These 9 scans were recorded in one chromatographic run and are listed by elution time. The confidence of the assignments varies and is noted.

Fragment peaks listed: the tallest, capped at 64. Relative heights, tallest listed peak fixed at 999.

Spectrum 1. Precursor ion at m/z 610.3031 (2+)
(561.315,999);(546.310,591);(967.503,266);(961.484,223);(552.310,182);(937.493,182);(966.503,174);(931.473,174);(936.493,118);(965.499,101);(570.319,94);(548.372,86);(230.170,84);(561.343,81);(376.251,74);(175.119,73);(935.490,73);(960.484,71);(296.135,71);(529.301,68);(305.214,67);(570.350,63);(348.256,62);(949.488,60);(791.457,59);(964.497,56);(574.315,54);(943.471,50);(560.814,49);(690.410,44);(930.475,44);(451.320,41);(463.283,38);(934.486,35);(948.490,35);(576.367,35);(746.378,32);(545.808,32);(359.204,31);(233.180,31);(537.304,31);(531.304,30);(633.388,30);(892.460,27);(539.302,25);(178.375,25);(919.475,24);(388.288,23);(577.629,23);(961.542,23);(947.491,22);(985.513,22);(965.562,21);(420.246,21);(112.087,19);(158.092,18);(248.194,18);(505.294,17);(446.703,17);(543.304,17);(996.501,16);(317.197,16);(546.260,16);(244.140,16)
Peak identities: precursor-H3PO4++ 561.32, a3 548.37, b1 376.25, y1 175.12, whole tag 305.21, a1 348.26, b6 791.46, b5 690.41, b2 463.28, b3 576.37, y8-H3PO4 746.38, b4 633.39, immonium R-NH3 112.09, y1-NH3 158.09, y6-H3PO4 546.26, y2-H3PO4 244.14
Candidate sequences:
1) (+304.21)-ASLGGTSS(+79.97)R	0.80
2) (+304.21)-ASLGGTS(+79.97)SR	0.10
Positional isomers that this scan does not fully resolve.

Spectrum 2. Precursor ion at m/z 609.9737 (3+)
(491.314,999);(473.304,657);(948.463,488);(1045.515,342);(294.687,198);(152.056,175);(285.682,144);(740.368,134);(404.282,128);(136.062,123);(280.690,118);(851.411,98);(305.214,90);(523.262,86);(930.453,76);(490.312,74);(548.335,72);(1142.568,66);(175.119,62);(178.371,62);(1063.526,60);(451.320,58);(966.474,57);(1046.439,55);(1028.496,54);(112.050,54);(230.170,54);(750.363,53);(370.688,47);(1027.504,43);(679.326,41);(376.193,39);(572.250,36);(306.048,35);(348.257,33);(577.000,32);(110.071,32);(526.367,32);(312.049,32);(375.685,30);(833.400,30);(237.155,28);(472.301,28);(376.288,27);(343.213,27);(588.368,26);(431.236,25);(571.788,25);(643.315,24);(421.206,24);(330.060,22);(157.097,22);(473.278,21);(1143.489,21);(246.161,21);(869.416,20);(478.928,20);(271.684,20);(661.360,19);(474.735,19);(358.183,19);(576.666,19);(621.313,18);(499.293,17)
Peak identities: b2 491.31, b2-H2O 473.30, y9-H3PO4 948.46, y10-H3PO4 1045.52, b1 404.28, y8-H3PO4 851.41, whole tag 305.21, y10-H3PO4++ 523.26, y11-H3PO4 1142.57, y1 175.12, y9 1046.44, y7-H3PO4 750.36, y6-H3PO4 679.33, y3 376.19, y10++ 572.25, immonium H 110.07, y7-H3PO4++ 375.69, a1 376.29, b3 588.37, y11-H3PO4++ 571.79, y10 1143.49, y9-H3PO4++ 474.74, y3-H2O 358.18
Candidate sequences:
1) (+304.21)-VSPPPPTAS(+79.97)PHSNR	0.95

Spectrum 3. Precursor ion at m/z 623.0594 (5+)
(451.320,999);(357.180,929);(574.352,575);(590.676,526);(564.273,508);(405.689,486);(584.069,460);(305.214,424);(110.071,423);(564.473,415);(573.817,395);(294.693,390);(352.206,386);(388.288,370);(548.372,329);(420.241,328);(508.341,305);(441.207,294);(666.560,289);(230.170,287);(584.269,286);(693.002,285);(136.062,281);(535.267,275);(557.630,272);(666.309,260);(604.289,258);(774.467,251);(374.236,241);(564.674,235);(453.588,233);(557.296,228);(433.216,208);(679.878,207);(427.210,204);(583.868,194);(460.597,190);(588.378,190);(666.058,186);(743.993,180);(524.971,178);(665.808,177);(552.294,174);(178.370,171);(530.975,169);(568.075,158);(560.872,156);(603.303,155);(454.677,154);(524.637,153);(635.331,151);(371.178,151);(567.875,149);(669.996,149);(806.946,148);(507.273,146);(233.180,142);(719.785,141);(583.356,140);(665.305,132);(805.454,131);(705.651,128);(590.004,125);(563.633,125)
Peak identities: y1 451.32, whole tag 305.21, immonium H 110.07, y2++ 294.69, y3++ 352.21, b1 420.24, b2 535.27, b3-H3PO4 604.29, y6+++ 460.60, y2 588.38, b5-H3PO4++ 454.68, b4-H3PO4++ 371.18, a2 507.27
Candidate sequences:
1) (+304.21)-DDS(+79.97)HS(+79.97)AEDS(+79.97)EDEK(+304.21)DDHK(+304.21)	0.98

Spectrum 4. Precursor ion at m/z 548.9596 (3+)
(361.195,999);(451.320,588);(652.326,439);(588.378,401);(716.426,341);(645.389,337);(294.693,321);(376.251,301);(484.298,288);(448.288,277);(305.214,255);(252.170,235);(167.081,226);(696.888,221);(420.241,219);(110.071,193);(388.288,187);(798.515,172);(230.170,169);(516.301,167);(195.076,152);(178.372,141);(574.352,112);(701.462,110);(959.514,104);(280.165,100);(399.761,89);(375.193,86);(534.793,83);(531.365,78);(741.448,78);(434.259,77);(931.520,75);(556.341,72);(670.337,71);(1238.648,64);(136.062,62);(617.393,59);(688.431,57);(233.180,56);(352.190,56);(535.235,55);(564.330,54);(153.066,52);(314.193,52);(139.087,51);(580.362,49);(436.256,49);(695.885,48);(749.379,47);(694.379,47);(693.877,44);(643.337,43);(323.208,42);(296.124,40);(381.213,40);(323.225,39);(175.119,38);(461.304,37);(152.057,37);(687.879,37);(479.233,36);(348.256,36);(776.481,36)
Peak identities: y1 451.32, b3-H3PO4 652.33, y2 588.38, y2++ 294.69, y5++ 448.29, whole tag 305.21, b1 420.24, immonium H 110.07, y4 798.52, precursor-H3PO4+++ 516.30, y3 701.46, b6-H3PO4 959.51, y4++ 399.76, y7-H3PO4++ 564.33, b4-H3PO4 749.38
Candidate sequences:
1) (+304.21)-DYS(+79.97)PPLHK(+304.21)	0.99

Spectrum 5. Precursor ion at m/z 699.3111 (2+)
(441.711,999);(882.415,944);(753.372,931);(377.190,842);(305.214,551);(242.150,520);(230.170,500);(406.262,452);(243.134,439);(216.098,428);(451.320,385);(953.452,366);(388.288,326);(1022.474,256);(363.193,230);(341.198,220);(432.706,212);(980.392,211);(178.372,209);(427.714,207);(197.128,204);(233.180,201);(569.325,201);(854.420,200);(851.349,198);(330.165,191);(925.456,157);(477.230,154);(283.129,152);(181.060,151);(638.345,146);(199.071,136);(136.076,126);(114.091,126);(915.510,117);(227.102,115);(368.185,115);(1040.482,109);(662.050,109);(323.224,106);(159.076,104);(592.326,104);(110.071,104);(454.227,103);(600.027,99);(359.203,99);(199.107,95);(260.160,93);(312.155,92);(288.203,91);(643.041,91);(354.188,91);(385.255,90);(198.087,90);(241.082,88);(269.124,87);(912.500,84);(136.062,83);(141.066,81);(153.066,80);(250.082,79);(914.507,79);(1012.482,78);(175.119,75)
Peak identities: b5-H3PO4 882.42, b4-H3PO4 753.37, whole tag 305.21, y2-H2O 242.15, b1 406.26, y2-NH3 243.13, b6-H3PO4 953.45, b5 980.39, b2 569.33, b4 851.35, y3-NH3 330.17, b3-H3PO4 638.35, immonium Y 136.08, y1-H2O 114.09, b7-H3PO4 1040.48, y2 260.16
Candidate sequences:
1) (+304.21)-TYS(+79.97)DEASQL	0.99

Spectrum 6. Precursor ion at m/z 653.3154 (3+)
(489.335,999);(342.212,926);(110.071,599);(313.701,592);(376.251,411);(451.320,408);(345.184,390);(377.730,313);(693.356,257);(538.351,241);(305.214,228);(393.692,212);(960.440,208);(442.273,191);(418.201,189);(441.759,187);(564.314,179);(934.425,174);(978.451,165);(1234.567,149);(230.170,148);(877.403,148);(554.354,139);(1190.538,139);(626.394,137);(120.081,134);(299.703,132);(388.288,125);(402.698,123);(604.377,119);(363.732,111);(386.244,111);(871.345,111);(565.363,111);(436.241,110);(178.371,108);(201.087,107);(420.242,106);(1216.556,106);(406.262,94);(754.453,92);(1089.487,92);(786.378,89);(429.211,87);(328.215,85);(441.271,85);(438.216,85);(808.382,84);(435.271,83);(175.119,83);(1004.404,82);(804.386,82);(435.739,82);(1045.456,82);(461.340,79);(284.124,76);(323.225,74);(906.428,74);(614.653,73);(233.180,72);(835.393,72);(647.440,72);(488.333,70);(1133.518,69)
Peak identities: b2 489.34, b4++ 342.21, immonium H 110.07, b3++ 313.70, b1 376.25, b5++ 377.73, y5 693.36, whole tag 305.21, b6++ 441.76, y4 564.31, y8-H3PO4 978.45, y11-H3PO4 1234.57, y7-H3PO4 877.40, b3 626.39, immonium F 120.08, b5 754.45, y6 808.38, y3 435.27, a2 461.34
Candidate sequences:
1) (+304.21)-ALHGAQTS(+79.97)DEERFL	0.95
2) (+304.21)-ALHGAQT(+79.97)SDEERFL	0.05
Positional isomers that this scan does not fully resolve.

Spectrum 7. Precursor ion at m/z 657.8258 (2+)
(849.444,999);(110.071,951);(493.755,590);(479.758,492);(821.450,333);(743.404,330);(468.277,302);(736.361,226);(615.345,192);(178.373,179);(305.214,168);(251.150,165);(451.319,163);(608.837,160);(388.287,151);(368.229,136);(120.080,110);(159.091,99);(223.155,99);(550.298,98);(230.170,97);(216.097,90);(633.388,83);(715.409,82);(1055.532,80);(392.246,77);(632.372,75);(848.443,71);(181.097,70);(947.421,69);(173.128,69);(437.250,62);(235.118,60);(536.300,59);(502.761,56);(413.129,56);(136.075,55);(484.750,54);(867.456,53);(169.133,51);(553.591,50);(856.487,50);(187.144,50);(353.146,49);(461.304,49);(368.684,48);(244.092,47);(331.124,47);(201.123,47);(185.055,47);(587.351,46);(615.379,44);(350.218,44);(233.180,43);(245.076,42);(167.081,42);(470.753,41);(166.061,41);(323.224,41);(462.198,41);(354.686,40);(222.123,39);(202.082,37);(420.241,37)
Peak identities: b6-H3PO4 849.44, immonium H 110.07, b7-H3PO4++ 493.76, b5-H3PO4 736.36, whole tag 305.21, precursor-H3PO4++ 608.84, y3 368.23, b8-H3PO4++ 550.30, b1 392.25, b6 947.42, y3-H2O 350.22, y8++ 462.20
Candidate sequences:
1) (+304.21)-SSMS(+79.97)GLHLV	0.50
2) (+304.21)-SS(+79.97)MSGLHLV	0.40
3) (+304.21)-S(+79.97)SMSGLHLV	0.05
Positional isomers that this scan does not fully resolve.

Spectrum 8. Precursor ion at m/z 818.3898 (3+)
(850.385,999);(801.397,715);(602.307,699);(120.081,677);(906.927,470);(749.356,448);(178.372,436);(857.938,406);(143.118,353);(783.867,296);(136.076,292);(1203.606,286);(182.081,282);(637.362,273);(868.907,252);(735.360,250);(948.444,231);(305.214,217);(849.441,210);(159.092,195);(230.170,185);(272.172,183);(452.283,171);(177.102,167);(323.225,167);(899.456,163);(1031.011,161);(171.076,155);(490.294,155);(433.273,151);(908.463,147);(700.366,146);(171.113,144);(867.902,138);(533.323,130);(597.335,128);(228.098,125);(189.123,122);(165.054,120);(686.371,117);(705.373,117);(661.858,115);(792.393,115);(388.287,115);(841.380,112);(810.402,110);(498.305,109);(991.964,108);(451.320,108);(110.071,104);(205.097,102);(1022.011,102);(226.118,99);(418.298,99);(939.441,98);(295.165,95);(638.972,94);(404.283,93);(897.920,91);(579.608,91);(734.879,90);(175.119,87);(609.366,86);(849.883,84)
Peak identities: b12++ 850.39, b12-H3PO4++ 801.40, b8-H3PO4++ 602.31, immonium F 120.08, b13++ 906.93, b10++ 749.36, b13-H3PO4++ 857.94, GL-CO internal 143.12, b11-H2O++ 783.87, immonium Y 136.08, b8-H3PO4 1203.61, y1 182.08, b3 637.36, b14-H2O++ 948.44, whole tag 305.21, b5 849.44, GF-CO internal 177.10, b17-H3PO4++ 1031.01, b2 490.29, b1 433.27, b14-H3PO4++ 908.46, b10-H3PO4++ 700.37, GL internal 171.11, b12-H2O++ 841.38, b15-H2O++ 991.96, GF internal 205.10, y2 295.17, b13-H2O++ 897.92, a3 609.37
Candidate sequences:
1) (+304.21)-QGFPDRES(+79.97)PVSDLTSTGLY	0.99

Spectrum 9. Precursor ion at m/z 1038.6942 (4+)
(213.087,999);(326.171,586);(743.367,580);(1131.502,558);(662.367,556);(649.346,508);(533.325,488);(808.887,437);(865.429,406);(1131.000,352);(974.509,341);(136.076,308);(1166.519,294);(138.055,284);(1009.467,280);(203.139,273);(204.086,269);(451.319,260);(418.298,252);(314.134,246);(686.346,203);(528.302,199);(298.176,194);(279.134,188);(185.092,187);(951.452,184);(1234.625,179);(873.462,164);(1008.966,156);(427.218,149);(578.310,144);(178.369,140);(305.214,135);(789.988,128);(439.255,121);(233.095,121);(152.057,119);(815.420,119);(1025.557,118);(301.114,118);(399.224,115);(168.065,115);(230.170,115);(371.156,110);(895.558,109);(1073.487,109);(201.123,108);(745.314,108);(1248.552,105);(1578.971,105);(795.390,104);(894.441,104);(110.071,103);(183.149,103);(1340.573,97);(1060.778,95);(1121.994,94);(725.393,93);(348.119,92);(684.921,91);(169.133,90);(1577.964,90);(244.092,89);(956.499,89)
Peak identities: PD internal 213.09, PDI internal 326.17, b10++ 743.37, b17++ 13C 1131.50, b3 662.37, b2 533.33, b11++ 808.89, b12++ 865.43, b17++ 1131.00, b6 974.51, immonium Y 136.08, b18++ 1166.52, b15++ 13C 1009.47, y2 203.14, b1 418.30, b9++ 686.35, y5 528.30, PD-CO internal 185.09, b14++ 951.45, b8 1234.63, b5 873.46, b15++ 1008.97, whole tag 305.21, PDIL internal 439.26, EGN internal 301.11, b16++ 1073.49, immonium H 110.07, b21-NH3++ 1340.57, b17-H2O++ 1121.99, NE internal 244.09, b6-H2O 956.50
Candidate sequences:
1) (+304.21)-IDEPNTPYHNMIGDDEDAYSDSEGNEVMT(+79.97)PDILA	0.35
2) (+304.21)-IDEPNTPYHNMIGDDEDAY(+79.97)SDSEGNEVMTPDILA	0.30
3) (+304.21)-IDEPNTPYHNMIGDDEDAYSDS(+79.97)EGNEVMTPDILA	0.15
4) (+304.21)-IDEPNTPYHNMIGDDEDAYS(+79.97)DSEGNEVMTPDILA	0.15
Positional isomers that this scan does not fully resolve.

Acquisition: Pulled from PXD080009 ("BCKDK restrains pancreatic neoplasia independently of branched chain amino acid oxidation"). The origin of the sample is Mus musculus. Recorded for this sample: material: pancreas tissue; extract: phosphopeptide enrichment (Fe-NTA). The peptides result from digestion with trypsin. Measured on Orbitrap Fusion Lumos (HCD).